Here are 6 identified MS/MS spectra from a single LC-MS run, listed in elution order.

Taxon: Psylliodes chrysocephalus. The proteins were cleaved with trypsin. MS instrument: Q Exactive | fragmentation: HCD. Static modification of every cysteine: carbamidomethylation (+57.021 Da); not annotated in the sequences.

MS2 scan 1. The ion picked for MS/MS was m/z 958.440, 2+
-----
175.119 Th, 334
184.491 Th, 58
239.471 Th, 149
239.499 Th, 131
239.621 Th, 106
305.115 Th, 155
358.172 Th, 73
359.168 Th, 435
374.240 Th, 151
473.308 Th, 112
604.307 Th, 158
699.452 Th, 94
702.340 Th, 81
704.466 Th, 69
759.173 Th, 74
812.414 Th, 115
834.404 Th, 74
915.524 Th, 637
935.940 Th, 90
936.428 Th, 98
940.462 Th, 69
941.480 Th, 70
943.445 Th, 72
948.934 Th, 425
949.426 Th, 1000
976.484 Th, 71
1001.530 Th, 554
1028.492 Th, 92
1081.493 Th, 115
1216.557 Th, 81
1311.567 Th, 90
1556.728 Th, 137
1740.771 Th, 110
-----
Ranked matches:
1) RSDITESYETETGAAER picked at isotope +1 (prob. 85%)
Modifications: none | Monoisotopic mass: 1913.8603 Da | Share of listed intensity explained: 50% | Bonds covered: 5 of 16 | Taxon: Psylliodes chrysocephalus | Observed mass: 1914.865 Da (M+1 peak)
Fragment matches:
175.119 → y(1) +R
604.307 → y(6)
834.404 → y(8) +TE
1556.728 → y(14)
359.168 → b(3) +RSD
702.340 → b(6) +ITE
1081.493 → b(9) +SYE
1311.567 → b(11) +TE
1740.771 → b(16)
358.172 → y(3)-NH3
948.934 → precursor-H2O++
949.426 → precursor-NH3++

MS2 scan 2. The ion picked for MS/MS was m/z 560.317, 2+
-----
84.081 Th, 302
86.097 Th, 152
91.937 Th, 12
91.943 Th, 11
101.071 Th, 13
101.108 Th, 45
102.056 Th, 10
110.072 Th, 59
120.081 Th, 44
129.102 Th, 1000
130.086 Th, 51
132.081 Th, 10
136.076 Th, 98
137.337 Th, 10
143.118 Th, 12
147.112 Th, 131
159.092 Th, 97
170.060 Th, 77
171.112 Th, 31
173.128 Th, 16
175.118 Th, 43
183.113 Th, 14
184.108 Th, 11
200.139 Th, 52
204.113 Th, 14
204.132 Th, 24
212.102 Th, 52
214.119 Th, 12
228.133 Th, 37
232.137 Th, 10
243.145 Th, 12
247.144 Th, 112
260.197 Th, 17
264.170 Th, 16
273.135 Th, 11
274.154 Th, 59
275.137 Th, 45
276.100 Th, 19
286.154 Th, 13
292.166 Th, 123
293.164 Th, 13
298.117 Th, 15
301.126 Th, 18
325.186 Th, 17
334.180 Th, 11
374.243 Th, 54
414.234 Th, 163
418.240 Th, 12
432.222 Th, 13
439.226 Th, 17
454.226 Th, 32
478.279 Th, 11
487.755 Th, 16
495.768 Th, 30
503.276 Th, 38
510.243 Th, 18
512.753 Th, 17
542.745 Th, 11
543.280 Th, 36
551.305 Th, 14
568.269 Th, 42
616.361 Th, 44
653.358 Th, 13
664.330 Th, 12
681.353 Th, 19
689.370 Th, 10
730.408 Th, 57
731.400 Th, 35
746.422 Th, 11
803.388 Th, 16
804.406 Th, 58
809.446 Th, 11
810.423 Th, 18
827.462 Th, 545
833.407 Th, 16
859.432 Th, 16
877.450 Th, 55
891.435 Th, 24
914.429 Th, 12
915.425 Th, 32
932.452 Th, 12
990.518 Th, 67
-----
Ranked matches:
1) KYPNLENLK picked at isotope +1 (prob. 99%)
Modifications: none | Monoisotopic mass: 1117.6132 Da | Share of listed intensity explained: 70% | Bonds covered: 8 of 8 | Taxon: Psylliodes chrysocephalus | Observed mass: 1118.619 Da (M+1 peak)
Fragment matches:
147.112 → y(1) +K
260.197 → y(2) +L
374.243 → y(3) +N
503.276 → y(4) +E
616.361 → y(5) +L
730.408 → y(6) +N
827.462 → y(7) +P
414.234 → y(7)++
990.518 → y(8) +Y
495.768 → y(8)++
292.166 → b(2) +KY
859.432 → b(7)
129.102 → y(1)-H2O
130.086 → y(1)-NH3
809.446 → y(7)-H2O
274.154 → b(2)-H2O
275.137 → b(2)-NH3
101.108 → a(1)
264.170 → a(2)
551.305 → precursor-NH3++
325.186 → int PNL
454.226 → int PNLE
568.269 → int PNLEN
681.353 → int PNLENL
84.081 → imm. K-NH3
86.097 → imm. L/I
102.056 → imm. E
136.076 → imm. Y

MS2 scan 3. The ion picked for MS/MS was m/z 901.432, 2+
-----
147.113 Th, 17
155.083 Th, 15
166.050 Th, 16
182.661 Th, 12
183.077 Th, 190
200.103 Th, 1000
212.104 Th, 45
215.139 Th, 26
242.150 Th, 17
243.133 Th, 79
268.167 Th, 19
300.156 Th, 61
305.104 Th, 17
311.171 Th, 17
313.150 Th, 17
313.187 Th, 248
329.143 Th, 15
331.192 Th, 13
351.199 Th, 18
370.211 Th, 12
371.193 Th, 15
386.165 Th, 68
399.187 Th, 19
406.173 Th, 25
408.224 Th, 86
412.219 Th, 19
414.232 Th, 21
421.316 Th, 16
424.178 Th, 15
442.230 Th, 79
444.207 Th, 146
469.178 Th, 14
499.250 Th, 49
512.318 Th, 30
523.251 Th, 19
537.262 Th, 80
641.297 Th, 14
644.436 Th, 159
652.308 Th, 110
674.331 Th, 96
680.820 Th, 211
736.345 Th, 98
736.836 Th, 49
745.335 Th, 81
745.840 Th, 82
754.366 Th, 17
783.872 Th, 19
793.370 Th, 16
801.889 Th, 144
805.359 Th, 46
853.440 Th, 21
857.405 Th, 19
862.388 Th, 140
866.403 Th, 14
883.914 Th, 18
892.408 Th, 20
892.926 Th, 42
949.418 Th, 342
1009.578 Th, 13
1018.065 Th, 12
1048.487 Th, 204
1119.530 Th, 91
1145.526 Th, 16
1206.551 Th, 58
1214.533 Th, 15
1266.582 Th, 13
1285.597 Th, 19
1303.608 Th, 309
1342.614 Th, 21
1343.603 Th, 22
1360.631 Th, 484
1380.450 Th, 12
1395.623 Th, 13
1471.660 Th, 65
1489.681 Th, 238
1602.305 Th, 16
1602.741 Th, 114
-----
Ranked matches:
1) AQIEGPSAVSGMHEGGFK (prob. 99%)
Modifications: none | Monoisotopic mass: 1800.8465 Da | Share of listed intensity explained: 80% | Bonds covered: 15 of 17 | Taxon: Psylliodes chrysocephalus | Observed mass: 1800.849 Da
Fragment matches:
147.113 → y(1) +K
351.199 → y(3) +GF
408.224 → y(4) +G
537.262 → y(5) +E
674.331 → y(6) +H
805.359 → y(7) +M
862.388 → y(8) +G
949.418 → y(9) +S
1048.487 → y(10) +V
1119.530 → y(11) +A
1206.551 → y(12) +S
1303.608 → y(13) +P
652.308 → y(13)++
1360.631 → y(14) +G
680.820 → y(14)++
1489.681 → y(15) +E
745.335 → y(15)++
801.889 → y(16)++ +I
200.103 → b(2) +AQ
313.187 → b(3) +I
442.230 → b(4) +E
499.250 → b(5) +G
754.366 → b(8) +PSA
853.440 → b(9) +V
1285.597 → y(13)-H2O
1342.614 → y(14)-H2O
1343.603 → y(14)-NH3
1471.660 → y(15)-H2O
793.370 → y(16)-NH3++
857.405 → y(17)-NH3++
183.077 → b(2)-NH3
745.840 → b(16)-H2O++
414.232 → a(4)
155.083 → int GP
215.139 → int IE-CO
242.150 → int QI
243.133 → int IE
300.156 → int IEG
313.150 → int GPSA
371.193 → int QIE

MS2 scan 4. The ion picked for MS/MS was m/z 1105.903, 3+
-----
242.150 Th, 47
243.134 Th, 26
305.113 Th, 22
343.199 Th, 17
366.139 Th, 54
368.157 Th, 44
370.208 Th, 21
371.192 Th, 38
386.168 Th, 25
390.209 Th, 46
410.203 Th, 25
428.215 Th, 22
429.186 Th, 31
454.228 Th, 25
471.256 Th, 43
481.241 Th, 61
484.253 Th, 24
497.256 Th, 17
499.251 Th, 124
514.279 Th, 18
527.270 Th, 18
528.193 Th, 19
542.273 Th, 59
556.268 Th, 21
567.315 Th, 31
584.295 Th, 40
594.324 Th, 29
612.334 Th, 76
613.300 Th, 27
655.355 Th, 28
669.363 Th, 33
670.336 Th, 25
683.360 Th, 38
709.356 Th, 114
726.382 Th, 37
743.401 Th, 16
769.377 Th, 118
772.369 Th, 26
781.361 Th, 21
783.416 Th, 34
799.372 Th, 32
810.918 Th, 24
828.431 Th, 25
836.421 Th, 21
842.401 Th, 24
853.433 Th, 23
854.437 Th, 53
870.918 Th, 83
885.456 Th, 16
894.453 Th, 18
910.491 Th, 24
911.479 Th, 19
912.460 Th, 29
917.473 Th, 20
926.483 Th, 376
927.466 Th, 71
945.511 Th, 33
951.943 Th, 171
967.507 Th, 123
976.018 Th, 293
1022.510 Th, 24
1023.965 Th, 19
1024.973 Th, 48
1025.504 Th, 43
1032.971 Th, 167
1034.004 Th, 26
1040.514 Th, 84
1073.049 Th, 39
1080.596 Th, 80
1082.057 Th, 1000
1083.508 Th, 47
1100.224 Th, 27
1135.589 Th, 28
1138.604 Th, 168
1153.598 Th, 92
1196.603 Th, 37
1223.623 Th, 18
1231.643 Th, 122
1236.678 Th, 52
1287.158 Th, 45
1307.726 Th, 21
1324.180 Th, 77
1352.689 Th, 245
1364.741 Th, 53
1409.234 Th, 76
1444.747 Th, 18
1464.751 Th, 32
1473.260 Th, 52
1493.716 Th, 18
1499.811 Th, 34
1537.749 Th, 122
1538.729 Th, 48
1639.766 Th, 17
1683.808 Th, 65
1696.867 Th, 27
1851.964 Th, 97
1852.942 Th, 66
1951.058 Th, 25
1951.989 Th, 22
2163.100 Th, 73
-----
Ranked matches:
1) GALEGALGGQWIPDVPVD(-18.01)GHGAGVIGGGIVGHGSAR (prob. 85%)
Modifications: dehydration on D18 | Monoisotopic mass: 3314.6909 Da | Share of listed intensity explained: 67% | Bonds covered: 23 of 35 | Taxon: Psylliodes chrysocephalus | Observed mass: 3314.687 Da
Fragment matches:
390.209 → y(4)
527.270 → y(5) +H
584.295 → y(6) +G
683.360 → y(7) +V
910.491 → y(10) +GGI
967.507 → y(11) +G
484.253 → y(11)++
1080.596 → y(12) +I
1236.678 → y(14) +GV
1307.726 → y(15) +A
1364.741 → y(16) +G
828.431 → y(19)++ +D(-18.01)GH
1851.964 → y(21) +PV
926.483 → y(21)++
1951.058 → y(22) +V
976.018 → y(22)++
2163.100 → y(24) +PD
1082.057 → y(24)++
1138.604 → y(25)++ +I
1231.643 → y(26)++ +W
1324.180 → y(28)++ +GQ
1352.689 → y(29)++ +G
1409.234 → y(30)++ +L
1444.747 → y(31)++ +A
1473.260 → y(32)++ +G
242.150 → b(3) +GAL
371.192 → b(4) +E
428.215 → b(5) +G
499.251 → b(6) +A
612.334 → b(7) +L
669.363 → b(8) +G
726.382 → b(9) +G
854.437 → b(10) +Q
1040.514 → b(11) +W
1153.598 → b(12) +I
1464.751 → b(15) +PDV
1951.989 → b(20)
917.473 → y(21)-H2O++
1073.049 → y(24)-H2O++
1287.158 → y(27)-NH3++
410.203 → b(5)-H2O
481.241 → b(6)-H2O
594.324 → b(7)-H2O
836.421 → b(10)-H2O
1022.510 → b(11)-H2O
1135.589 → b(12)-H2O
1223.623 → b(27)-NH3++
343.199 → a(4)
471.256 → a(6)
1100.224 → precursor-NH3+++
243.134 → int LE
429.186 → int GGQW

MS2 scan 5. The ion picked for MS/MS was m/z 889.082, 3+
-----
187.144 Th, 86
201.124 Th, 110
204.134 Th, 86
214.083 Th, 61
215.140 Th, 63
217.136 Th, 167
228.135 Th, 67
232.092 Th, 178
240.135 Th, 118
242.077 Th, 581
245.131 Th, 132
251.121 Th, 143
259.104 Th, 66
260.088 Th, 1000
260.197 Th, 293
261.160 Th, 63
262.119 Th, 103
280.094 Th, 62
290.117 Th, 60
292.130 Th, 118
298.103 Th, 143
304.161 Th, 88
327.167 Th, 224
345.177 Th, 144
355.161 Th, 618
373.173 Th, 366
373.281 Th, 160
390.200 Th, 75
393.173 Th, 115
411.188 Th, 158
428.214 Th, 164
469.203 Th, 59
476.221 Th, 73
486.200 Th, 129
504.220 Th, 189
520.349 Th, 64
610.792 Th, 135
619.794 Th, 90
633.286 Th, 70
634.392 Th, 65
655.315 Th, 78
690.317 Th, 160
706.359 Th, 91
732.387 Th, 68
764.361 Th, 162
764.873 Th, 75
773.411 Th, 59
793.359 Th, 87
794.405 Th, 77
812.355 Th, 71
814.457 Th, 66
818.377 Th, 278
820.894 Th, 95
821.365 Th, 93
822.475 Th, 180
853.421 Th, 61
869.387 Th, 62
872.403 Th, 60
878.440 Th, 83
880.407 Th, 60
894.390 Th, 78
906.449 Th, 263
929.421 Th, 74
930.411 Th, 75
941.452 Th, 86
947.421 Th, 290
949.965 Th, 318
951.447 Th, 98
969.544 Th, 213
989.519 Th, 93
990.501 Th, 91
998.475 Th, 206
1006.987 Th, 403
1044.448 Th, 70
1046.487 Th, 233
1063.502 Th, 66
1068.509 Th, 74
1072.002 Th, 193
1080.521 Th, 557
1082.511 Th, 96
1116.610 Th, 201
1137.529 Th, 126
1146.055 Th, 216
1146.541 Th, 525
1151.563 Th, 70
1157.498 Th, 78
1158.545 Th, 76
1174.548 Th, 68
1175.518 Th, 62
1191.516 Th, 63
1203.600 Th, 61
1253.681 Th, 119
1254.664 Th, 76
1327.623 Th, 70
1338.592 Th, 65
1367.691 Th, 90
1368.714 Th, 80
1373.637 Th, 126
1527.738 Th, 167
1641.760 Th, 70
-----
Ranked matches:
1) DGSLMFNSGNICNHFFSTNFLIK picked at isotope +2 (prob. 98%)
Modifications: only the fixed ones | Monoisotopic mass: 2662.2308 Da | Share of listed intensity explained: 55% | Bonds covered: 16 of 22 | Taxon: Psylliodes chrysocephalus | Observed mass: 2664.224 Da (M+2 peak)
Fragment matches:
260.197 → y(2) +IK
373.281 → y(3) +L
187.144 → y(3)++
520.349 → y(4) +F
634.392 → y(5) +N
822.475 → y(7) +ST
969.544 → y(8) +F
1116.610 → y(9) +F
1253.681 → y(10) +H
1367.691 → y(11) +N
1527.738 → y(12) +C
906.449 → y(15)++ +GNI
949.965 → y(16)++ +S
1006.987 → y(17)++ +N
1080.521 → y(18)++ +F
1146.055 → y(19)++ +M
260.088 → b(3) +DGS
373.173 → b(4) +L
504.220 → b(5) +M
941.452 → y(16)-NH3++
998.475 → y(17)-NH3++
1072.002 → y(18)-NH3++
1137.529 → y(19)-NH3++
242.077 → b(3)-H2O
355.161 → b(4)-H2O
486.200 → b(5)-H2O
232.092 → a(3)
345.177 → a(4)
476.221 → a(5)
201.124 → int SL
217.136 → int LM-CO
228.135 → int NI
245.131 → int LM
259.104 → int NSG
261.160 → int FL
262.119 → int FN

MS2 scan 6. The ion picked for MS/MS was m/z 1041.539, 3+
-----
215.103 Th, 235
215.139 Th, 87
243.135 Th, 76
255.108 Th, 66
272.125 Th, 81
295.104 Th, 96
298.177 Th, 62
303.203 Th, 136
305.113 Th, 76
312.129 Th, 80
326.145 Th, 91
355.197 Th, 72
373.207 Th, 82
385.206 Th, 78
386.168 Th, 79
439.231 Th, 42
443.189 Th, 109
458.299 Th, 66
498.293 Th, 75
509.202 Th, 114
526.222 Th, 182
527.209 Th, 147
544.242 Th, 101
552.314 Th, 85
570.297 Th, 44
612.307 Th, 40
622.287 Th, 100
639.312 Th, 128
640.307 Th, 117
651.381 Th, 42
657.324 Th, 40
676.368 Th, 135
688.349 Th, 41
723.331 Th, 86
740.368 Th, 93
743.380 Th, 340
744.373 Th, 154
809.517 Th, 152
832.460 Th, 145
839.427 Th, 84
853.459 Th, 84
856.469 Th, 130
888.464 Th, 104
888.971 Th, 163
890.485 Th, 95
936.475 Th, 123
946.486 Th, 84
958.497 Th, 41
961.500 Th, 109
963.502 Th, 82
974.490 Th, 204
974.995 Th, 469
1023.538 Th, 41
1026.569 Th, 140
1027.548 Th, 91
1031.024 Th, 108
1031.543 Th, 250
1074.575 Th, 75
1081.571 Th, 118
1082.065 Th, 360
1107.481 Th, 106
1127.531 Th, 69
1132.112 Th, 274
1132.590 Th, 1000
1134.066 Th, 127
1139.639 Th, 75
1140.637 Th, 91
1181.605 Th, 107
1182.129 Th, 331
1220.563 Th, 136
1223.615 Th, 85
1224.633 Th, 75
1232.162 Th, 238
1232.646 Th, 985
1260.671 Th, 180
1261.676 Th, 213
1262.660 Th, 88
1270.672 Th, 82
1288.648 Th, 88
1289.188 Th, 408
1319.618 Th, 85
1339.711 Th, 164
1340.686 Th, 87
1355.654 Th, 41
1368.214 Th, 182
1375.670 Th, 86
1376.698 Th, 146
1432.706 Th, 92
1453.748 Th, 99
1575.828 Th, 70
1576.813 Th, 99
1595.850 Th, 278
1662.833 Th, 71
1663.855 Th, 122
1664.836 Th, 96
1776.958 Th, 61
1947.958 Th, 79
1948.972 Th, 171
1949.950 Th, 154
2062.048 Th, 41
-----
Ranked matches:
1) DVGNGTITVTTIGDLSSIDWIERPFEGVK picked at isotope +3 (prob. 99%)
Modifications: none | Monoisotopic mass: 3118.5823 Da | Share of listed intensity explained: 34% | Bonds covered: 20 of 28 | Taxon: Psylliodes chrysocephalus | Observed mass: 3121.595 Da (M+3 peak)
Fragment matches:
303.203 → y(3) +GVK
676.368 → y(6) +PFE
832.460 → y(7) +R
961.500 → y(8) +E
1074.575 → y(9) +I
1260.671 → y(10) +W
688.349 → y(11)++ +D
1575.828 → y(13) +SI
1662.833 → y(14) +S
888.464 → y(15)++ +L
1947.958 → y(17) +GD
974.490 → y(17)++
1031.024 → y(18)++ +I
1081.571 → y(19)++ +T
1181.605 → y(21)++ +VT
1232.162 → y(22)++ +T
215.103 → b(2) +DV
272.125 → b(3) +G
386.168 → b(4) +N
443.189 → b(5) +G
544.242 → b(6) +T
657.324 → b(7) +I
958.497 → b(10) +TVT
1223.615 → y(22)-NH3++
526.222 → b(6)-H2O
527.209 → b(6)-NH3
639.312 → b(7)-H2O
740.368 → b(8)-H2O
839.427 → b(9)-H2O
373.207 → int GTIT
888.971 → y(15)++ iso1
974.995 → y(17)++ iso1
1082.065 → y(19)++ iso1
1261.676 → y(10) iso1
1948.972 → y(17) iso1